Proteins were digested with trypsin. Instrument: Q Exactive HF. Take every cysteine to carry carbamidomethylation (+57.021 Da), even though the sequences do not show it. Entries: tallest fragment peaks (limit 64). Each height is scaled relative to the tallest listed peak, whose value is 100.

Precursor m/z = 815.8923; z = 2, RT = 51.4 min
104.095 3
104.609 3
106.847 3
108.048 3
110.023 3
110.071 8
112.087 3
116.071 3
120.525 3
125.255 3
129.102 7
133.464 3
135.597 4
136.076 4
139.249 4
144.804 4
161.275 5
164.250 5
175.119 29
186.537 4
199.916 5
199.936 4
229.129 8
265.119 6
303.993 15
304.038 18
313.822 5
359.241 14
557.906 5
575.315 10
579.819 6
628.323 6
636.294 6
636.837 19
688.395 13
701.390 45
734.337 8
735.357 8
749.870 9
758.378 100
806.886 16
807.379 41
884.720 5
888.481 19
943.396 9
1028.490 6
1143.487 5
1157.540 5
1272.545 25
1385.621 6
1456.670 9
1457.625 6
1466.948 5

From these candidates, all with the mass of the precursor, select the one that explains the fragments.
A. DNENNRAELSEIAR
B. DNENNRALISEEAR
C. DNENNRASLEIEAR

Answer: A
Match counts for b and y ions: 12 for A, 7 for B and 8 for C.

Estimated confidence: 0.99
Fragment matches:
imm R-NH3: 112.087
y1: 175.119
y2-NH3: 229.129
y3: 359.241
y5: 575.315
y10 2+: 579.819
y11-NH3 2+: 628.323
y11 2+: 636.837
y6: 688.395
y13-NH3 2+: 749.870
y13 2+: 758.378
prec-H2O 2+: 806.886
prec-NH3 2+: 807.379
y8: 888.481
b8: 943.396
b11: 1272.545
b12: 1385.621
b13: 1456.670